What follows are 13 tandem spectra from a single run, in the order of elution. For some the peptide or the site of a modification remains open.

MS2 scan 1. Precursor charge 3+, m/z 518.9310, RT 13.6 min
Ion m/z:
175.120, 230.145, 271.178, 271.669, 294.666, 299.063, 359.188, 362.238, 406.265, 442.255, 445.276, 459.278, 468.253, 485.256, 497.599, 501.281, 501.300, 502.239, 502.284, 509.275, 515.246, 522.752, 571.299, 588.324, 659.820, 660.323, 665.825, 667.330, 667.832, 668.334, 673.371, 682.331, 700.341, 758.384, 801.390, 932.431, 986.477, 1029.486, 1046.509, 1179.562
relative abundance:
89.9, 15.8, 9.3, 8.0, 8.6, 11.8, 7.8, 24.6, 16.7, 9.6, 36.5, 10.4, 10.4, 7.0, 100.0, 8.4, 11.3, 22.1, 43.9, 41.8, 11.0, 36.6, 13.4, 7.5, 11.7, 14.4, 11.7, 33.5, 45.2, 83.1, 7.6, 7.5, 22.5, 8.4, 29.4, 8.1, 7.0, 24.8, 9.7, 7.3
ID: [+304.2071]-GM[+15.9949]PMTEEQRR, probability 99%
Labelled peaks: 175.120 -> y1, 459.278 -> y3, 230.145 -> y3 2+, 588.324 -> y4, 294.666 -> y4 2+, 359.188 -> y5 2+, 1046.509 -> y8, 362.238 -> b1, 509.275 -> b2, 442.255 -> y3-NH3, 571.299 -> y4-NH3, 700.341 -> y5-NH3, 801.390 -> y6-NH3, 932.431 -> y7-NH3, 1029.486 -> y8-NH3, 515.246 -> y8-NH3 2+, 445.276 -> b2-CH4SO, 673.371 -> b4-CH4SO, 497.599 -> p-CH4SO 3+

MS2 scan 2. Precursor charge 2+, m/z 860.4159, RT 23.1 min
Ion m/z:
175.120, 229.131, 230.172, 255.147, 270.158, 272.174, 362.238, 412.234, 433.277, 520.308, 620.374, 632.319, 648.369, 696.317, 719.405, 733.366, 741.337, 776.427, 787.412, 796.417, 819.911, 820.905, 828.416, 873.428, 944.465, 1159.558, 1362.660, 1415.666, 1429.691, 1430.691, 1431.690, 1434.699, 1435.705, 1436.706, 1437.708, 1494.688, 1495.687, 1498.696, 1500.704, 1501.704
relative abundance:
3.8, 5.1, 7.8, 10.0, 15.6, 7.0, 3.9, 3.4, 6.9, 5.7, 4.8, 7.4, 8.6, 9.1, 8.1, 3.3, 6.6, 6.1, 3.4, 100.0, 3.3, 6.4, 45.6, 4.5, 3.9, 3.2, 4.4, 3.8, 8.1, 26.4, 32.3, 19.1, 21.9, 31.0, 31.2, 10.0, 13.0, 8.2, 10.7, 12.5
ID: [+304.2071]-GASQAGM[+15.9949]TGYGM[+15.9949]PR, probability 90%
Labelled peaks: 175.120 -> y1, 272.174 -> y2, 696.317 -> y6, 362.238 -> b1, 433.277 -> b2, 520.308 -> b3, 648.369 -> b4, 719.405 -> b5, 776.427 -> b6, 255.147 -> y2-NH3, 412.234 -> y4-CH4SO, 632.319 -> y6-CH4SO, 733.366 -> y7-CH4SO, 620.374 -> a4, 828.416 -> p-CH4SO 2+

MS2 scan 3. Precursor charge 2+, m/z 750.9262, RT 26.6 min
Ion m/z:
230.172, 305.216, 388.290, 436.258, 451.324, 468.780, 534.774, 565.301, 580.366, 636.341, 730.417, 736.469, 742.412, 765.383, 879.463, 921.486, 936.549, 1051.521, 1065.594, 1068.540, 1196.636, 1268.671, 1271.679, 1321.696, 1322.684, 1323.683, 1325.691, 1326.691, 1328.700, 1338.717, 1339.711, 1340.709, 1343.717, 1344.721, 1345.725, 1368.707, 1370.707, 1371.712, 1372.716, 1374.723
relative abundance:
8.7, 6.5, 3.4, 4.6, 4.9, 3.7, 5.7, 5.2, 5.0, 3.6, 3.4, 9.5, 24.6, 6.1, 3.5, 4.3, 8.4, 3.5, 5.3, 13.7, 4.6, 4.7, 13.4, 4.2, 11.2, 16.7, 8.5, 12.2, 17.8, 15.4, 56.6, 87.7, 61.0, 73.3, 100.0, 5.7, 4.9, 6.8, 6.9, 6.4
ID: [+304.2071]-MEAEREK[+304.2071], probability 90%
Labelled peaks: 451.324 -> y1, 580.366 -> y2, 736.469 -> y3, 936.549 -> y5, 468.780 -> y5 2+, 1065.594 -> y6, 436.258 -> b1, 565.301 -> b2, 636.341 -> b3, 765.383 -> b4, 921.486 -> b5, 742.412 -> p-NH3 2+, 305.216 -> cleaved tag

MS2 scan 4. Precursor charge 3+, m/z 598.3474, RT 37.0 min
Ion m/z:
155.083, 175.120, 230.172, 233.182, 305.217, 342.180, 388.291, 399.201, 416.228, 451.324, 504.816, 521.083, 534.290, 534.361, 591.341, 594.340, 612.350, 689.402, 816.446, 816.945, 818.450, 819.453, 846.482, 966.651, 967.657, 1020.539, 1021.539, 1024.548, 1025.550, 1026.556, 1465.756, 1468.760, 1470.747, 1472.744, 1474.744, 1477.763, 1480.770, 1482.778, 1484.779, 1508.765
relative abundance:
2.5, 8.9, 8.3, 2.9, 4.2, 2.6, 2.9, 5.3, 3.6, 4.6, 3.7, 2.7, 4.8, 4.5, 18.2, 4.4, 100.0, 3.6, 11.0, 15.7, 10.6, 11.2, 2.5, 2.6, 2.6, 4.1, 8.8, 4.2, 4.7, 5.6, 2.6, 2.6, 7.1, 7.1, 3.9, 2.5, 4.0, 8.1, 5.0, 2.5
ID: [+304.2071]-AEK[+304.2071]EDPVGPSR, probability 80%
Labelled peaks: 175.120 -> y1, 416.228 -> y4, 612.350 -> y6, 591.341 -> b5 2+, 689.402 -> b7 2+, 342.180 -> y3-NH3, 399.201 -> y4-NH3, 594.340 -> y6-H2O, 155.083 -> int GP, 305.217 -> cleaved tag

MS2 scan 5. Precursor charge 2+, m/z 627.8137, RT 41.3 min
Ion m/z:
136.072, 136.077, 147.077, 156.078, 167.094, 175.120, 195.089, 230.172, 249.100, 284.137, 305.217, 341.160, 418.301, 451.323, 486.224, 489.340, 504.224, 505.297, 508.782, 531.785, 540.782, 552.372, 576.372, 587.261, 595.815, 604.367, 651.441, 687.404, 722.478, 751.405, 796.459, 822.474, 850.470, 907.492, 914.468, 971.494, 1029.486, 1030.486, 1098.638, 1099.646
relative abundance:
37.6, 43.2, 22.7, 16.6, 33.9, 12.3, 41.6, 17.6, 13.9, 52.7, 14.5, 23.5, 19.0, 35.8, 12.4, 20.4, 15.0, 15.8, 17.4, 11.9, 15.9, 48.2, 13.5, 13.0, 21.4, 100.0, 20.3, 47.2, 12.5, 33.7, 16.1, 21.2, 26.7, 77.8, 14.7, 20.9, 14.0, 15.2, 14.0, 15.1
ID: [+304.2071]-LADM[+15.9949]YGHQ, probability 99%
Labelled peaks: 147.077 -> y1, 284.137 -> y2, 341.160 -> y3, 504.224 -> y4, 418.301 -> b1, 489.340 -> b2, 604.367 -> b3, 751.405 -> b4, 914.468 -> b5, 971.494 -> b6, 587.261 -> y5-CH4SO, 687.404 -> b4-CH4SO, 850.470 -> b5-CH4SO, 907.492 -> b6-CH4SO, 576.372 -> a3, 595.815 -> p-CH4SO 2+, 136.077 -> Imm-Y, 305.217 -> cleaved tag

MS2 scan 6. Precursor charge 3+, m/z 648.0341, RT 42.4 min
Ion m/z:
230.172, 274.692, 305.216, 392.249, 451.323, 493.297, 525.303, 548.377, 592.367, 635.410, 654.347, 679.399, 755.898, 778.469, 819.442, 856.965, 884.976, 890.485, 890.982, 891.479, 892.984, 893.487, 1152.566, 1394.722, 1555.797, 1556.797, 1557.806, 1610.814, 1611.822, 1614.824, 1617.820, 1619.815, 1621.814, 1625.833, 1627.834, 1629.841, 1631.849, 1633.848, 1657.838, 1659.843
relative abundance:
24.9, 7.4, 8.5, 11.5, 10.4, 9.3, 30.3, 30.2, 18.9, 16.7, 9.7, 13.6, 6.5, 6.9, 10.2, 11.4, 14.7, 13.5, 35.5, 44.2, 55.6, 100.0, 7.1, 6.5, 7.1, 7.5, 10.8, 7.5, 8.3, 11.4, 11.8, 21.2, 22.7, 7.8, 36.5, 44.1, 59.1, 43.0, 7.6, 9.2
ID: [+304.2071]-STVSVDREESPK[+304.2071], probability 99%
Labelled peaks: 451.323 -> y1, 548.377 -> y2, 274.692 -> y2 2+, 635.410 -> y3, 392.249 -> b1, 493.297 -> b2, 592.367 -> b3, 679.399 -> b4, 778.469 -> b5, 525.303 -> b7 2+, 654.347 -> b9 2+, 1394.722 -> b10, 305.216 -> cleaved tag

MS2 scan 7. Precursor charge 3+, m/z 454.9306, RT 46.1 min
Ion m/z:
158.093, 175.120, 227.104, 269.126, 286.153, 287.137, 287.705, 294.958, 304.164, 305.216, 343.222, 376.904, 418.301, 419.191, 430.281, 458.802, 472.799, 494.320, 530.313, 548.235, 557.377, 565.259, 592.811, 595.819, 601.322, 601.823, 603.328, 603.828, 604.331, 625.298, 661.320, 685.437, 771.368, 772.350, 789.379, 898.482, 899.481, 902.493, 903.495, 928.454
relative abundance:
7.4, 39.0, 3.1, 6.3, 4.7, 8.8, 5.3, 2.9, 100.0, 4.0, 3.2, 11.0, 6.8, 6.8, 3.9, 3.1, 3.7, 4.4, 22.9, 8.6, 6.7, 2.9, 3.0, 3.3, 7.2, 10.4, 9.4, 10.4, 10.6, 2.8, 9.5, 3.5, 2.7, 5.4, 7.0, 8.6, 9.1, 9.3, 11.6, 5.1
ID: [+304.2071]-LRQLEDER, probability 99%
Labelled peaks: 175.120 -> y1, 304.164 -> y2, 419.191 -> y3, 548.235 -> y4, 661.320 -> y5, 789.379 -> y6, 418.301 -> b1, 287.705 -> b2 2+, 472.799 -> b5 2+, 530.313 -> b6 2+, 158.093 -> y1-NH3, 286.153 -> y2-H2O, 287.137 -> y2-NH3, 771.368 -> y6-H2O, 772.350 -> y6-NH3, 928.454 -> y7-NH3, 557.377 -> b2-NH3, 685.437 -> b3-NH3, 343.222 -> b3-NH3 2+, 305.216 -> cleaved tag

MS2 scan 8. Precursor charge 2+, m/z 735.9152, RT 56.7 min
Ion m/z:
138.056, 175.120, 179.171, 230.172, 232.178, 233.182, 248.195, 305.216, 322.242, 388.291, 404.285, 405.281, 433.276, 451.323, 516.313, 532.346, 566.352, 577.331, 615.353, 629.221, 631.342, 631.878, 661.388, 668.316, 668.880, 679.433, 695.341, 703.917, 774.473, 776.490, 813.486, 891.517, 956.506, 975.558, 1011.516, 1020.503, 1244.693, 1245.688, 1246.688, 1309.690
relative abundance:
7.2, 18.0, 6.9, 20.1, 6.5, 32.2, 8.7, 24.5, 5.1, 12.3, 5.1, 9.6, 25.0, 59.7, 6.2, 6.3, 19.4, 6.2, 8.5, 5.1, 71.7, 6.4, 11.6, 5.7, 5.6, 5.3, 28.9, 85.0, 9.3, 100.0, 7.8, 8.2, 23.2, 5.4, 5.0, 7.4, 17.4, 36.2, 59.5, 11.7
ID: [+304.2071]-QM[+15.9949]DPLDK[+304.2071], probability 99%
Labelled peaks: 451.323 -> y1, 566.352 -> y2, 679.433 -> y3, 776.490 -> y4, 891.517 -> y5, 433.276 -> b1, 695.341 -> b3, 1020.503 -> b6, 516.313 -> b2-CH4SO, 631.342 -> b3-CH4SO, 956.506 -> b6-CH4SO, 405.281 -> a1, 703.917 -> p-CH4SO 2+, 305.216 -> cleaved tag

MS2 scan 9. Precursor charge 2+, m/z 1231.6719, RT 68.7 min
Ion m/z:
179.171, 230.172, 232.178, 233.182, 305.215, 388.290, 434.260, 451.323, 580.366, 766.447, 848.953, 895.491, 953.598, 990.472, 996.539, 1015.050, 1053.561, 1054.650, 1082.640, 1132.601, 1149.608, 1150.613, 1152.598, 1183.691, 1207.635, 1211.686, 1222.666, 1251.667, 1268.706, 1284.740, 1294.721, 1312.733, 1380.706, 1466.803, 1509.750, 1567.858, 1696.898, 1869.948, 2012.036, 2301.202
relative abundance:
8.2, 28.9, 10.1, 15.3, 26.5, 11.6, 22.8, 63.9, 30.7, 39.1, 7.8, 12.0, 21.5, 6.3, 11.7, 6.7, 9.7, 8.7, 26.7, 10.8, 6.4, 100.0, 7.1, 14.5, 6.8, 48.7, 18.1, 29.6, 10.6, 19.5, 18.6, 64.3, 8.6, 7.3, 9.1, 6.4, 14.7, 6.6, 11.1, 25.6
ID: [+304.2071]-ESK[+304.2071]EETPGTEWEK[+304.2071], probability 99%
Labelled peaks: 451.323 -> y1, 580.366 -> y2, 766.447 -> y3, 895.491 -> y4, 996.539 -> y5, 1053.561 -> y6, 1150.613 -> y7, 1251.667 -> y8, 1380.706 -> y9, 1509.750 -> y10, 1015.050 -> y12 2+, 434.260 -> b1, 953.598 -> b3, 1082.640 -> b4, 1211.686 -> b5, 1312.733 -> b6, 1466.803 -> b8, 1567.858 -> b9, 1696.898 -> b10, 848.953 -> b10 2+, 2012.036 -> b12, 1132.601 -> y7-H2O, 1294.721 -> b6-H2O, 1054.650 -> a4, 1183.691 -> a5, 1284.740 -> a6, 1222.666 -> p-H2O 2+, 305.215 -> cleaved tag

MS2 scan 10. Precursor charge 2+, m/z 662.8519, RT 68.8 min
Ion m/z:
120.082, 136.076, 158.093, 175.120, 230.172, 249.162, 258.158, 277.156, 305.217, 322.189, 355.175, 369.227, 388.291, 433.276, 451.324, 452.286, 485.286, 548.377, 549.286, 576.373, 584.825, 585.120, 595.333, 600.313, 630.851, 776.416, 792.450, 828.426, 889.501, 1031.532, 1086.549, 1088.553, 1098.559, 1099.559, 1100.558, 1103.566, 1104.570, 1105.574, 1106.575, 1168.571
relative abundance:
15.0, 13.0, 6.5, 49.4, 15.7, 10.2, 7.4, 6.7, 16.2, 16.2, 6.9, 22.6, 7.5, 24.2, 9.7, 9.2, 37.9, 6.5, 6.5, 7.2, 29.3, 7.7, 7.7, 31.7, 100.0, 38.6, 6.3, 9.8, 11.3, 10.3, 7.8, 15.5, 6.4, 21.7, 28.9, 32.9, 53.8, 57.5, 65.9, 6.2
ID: [+304.2071]-QLDDLNM[+15.9949]R, probability 99%
Labelled peaks: 175.120 -> y1, 549.286 -> y4, 433.276 -> b1, 776.416 -> b4, 889.501 -> b5, 158.093 -> y1-NH3, 258.158 -> y2-CH4SO, 485.286 -> y4-CH4SO, 600.313 -> y5-CH4SO, 828.426 -> y7-CH4SO, 630.851 -> p-CH4SO 2+, 305.217 -> cleaved tag

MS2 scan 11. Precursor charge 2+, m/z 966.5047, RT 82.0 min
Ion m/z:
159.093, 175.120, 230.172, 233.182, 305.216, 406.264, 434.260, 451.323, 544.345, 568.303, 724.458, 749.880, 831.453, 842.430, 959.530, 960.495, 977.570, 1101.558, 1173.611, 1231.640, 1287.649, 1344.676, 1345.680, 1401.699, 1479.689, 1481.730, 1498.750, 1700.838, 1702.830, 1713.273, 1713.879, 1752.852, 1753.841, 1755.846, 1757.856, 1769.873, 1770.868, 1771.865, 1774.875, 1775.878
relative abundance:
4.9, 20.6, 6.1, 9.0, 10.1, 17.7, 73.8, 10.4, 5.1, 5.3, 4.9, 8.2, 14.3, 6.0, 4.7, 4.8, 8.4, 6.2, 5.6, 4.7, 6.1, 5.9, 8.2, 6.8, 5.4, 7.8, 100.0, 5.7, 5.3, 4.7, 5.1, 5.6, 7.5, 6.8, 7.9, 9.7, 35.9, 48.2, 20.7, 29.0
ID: [+304.2071]-EPGGGGGGVETGVGWGVR, probability 90%
Labelled peaks: 175.120 -> y1, 831.453 -> y8, 960.495 -> y9, 1173.611 -> y12, 1287.649 -> y14, 1344.676 -> y15, 1401.699 -> y16, 1498.750 -> y17, 749.880 -> y17 2+, 434.260 -> b1, 1101.558 -> b10, 1481.730 -> y17-NH3, 406.264 -> a1, 159.093 -> Imm-W, 305.216 -> cleaved tag, 1345.680 -> y15 isotope

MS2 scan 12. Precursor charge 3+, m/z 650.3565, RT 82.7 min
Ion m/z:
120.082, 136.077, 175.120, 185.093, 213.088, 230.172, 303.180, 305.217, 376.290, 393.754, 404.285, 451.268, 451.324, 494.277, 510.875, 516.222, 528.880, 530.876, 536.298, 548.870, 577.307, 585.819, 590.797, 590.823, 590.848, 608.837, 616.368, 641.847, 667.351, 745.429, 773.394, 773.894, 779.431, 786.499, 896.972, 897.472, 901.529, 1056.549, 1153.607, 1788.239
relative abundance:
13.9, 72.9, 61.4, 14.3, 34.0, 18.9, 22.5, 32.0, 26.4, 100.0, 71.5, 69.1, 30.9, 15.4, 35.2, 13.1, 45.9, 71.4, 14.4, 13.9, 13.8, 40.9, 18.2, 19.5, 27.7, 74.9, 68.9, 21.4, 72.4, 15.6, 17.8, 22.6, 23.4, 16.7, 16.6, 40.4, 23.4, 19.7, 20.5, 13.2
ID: [+304.2071]-VPDYPGDDGSVLVRR, probability 90%
Labelled peaks: 175.120 -> y1, 786.499 -> y7, 393.754 -> y7 2+, 901.529 -> y8, 451.268 -> y8 2+, 585.819 -> y11 2+, 667.351 -> y12 2+, 773.394 -> y14 2+, 404.285 -> b1, 616.368 -> b3, 779.431 -> b4, 1056.549 -> y10-NH3, 1153.607 -> y11-NH3, 577.307 -> y11-NH3 2+, 376.290 -> a1, 185.093 -> int PD-CO, 213.088 -> int PD, 136.077 -> Imm-Y, 305.217 -> cleaved tag, 773.894 -> y14 2+ isotope

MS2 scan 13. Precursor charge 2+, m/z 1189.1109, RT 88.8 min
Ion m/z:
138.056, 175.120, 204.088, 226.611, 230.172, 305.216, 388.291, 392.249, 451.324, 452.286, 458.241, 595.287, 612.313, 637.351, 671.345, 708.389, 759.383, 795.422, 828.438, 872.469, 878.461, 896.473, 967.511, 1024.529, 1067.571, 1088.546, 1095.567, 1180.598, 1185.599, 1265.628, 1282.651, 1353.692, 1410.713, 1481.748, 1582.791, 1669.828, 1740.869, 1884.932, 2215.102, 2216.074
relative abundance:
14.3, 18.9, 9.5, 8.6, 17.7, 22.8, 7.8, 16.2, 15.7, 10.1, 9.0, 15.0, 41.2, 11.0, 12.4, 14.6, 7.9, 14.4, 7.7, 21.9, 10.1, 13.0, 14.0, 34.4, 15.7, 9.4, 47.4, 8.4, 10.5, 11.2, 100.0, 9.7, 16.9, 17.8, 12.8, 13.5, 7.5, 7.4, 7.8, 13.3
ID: [+304.2071]-STGSASTAGAPPSELFPGPGER, probability 99%
Labelled peaks: 175.120 -> y1, 458.241 -> y4, 612.313 -> y6, 759.383 -> y7, 872.469 -> y8, 1088.546 -> y10, 1185.599 -> y11, 1282.651 -> y12, 1353.692 -> y13, 1410.713 -> y14, 1481.748 -> y15, 1582.791 -> y16, 1669.828 -> y17, 1740.869 -> y18, 1884.932 -> y20, 392.249 -> b1, 637.351 -> b4, 708.389 -> b5, 795.422 -> b6, 896.473 -> b7, 967.511 -> b8, 1024.529 -> b9, 1095.567 -> b10, 595.287 -> y6-NH3, 1265.628 -> y12-NH3, 878.461 -> b7-H2O, 1067.571 -> a10, 1180.598 -> p-NH3 2+, 671.345 -> int PPSELF, 305.216 -> cleaved tag

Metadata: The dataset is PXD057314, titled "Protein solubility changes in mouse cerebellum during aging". Taxon: Mus musculus. The study examines how protein solubility in mouse cerebellum changes with age, profiling soluble and insoluble (insolubilome) tissue fractions. Samples were pooled in one 18-plex TMT set, and each run is one basic pH reverse phase fraction of that pooled mix. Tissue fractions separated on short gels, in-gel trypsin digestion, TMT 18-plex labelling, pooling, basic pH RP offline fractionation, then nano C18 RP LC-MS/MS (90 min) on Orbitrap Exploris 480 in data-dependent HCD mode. Sample details: run type: fraction series; material: cerebellum; fraction: 54. Proteolysis: trypsin. Fragmentation: HCD; instrument: Orbitrap Exploris 480.